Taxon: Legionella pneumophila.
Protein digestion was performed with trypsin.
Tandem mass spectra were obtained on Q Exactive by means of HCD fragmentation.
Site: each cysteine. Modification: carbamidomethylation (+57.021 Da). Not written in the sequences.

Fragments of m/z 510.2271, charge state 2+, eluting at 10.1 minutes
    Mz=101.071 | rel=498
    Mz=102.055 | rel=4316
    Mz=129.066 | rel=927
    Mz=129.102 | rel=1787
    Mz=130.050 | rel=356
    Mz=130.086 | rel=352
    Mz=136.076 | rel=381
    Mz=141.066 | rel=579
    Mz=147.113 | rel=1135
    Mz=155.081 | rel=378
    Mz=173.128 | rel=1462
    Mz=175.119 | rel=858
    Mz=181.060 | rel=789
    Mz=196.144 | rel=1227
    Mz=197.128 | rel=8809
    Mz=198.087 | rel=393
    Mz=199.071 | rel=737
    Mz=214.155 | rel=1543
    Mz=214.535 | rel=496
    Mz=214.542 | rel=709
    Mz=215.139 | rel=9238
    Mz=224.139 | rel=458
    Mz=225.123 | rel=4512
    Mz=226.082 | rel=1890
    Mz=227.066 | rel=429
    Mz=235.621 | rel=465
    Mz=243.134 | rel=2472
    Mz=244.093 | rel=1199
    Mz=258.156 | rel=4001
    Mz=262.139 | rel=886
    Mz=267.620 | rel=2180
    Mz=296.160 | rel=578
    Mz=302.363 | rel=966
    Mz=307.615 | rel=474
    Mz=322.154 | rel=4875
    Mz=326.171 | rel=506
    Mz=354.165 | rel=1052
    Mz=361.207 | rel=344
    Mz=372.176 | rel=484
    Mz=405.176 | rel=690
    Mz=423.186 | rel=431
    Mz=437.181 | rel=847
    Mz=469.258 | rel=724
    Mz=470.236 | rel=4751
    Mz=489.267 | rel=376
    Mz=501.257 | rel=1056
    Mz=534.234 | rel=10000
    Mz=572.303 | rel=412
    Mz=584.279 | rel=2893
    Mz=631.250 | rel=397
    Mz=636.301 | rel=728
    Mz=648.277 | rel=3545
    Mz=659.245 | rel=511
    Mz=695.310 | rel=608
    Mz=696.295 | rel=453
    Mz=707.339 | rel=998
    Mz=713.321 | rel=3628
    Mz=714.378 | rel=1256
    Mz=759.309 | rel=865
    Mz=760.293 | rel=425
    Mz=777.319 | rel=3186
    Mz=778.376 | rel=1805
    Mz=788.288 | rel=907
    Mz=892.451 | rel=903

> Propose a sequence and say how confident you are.
1. ELENPDM[+15.9949]R, 99%

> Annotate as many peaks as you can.
y(4)	534.23
a(2)	215.14
y(2)	322.15
y(4)-CH4SO	470.24
b(2)-H2O	225.12
a(1)	102.06
y(2)-CH4SO	258.16
y(6)-CH4SO	713.32
y(5)	648.28
y(6)	777.32
y(5)-CH4SO	584.28
b(2)	243.13
y(4)++	267.62
internal EN-H2O	226.08
internal EN	244.09
b(3)-H2O	354.17
y(6)-H2O	759.31
y(1)	175.12
y(3)	437.18
b(3)	372.18
y(4)-CH4SO++	235.62
y(6)-NH3	760.29
y(5)-NH3	631.25

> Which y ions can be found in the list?
y1, y2, y3, y4, y5 and y6.

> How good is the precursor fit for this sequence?
Computed m/z 510.2268, giving +0.7 ppm error.

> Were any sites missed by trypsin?
It has none.